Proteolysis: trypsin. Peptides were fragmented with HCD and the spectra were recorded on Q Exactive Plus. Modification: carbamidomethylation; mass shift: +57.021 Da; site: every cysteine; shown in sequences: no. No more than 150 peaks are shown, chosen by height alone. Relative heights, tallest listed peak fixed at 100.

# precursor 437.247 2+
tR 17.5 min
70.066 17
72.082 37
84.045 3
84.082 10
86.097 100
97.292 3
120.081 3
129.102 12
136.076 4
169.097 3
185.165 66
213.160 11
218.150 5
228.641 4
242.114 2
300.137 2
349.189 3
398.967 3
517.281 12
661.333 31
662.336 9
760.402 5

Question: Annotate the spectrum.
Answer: 218.150 = y2+ +AK; 349.189 = y3+ +M; 517.281 = y5+ +PA; 661.333 = y7+ +GS; 760.402 = y8+ +V; 213.160 = b2+ +LV; 129.102 = y1-H2O+; 185.165 = a2+; 169.097 = internal PA; 242.114 = internal GSP; 300.137 = internal PAM; 70.066 = immonium P; 72.082 = immonium V; 84.082 = immonium K-NH3; 86.097 = immonium L/I; 662.336 = y7+ iso1

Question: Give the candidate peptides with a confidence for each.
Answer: LVGSPAMAK, very strong, 99%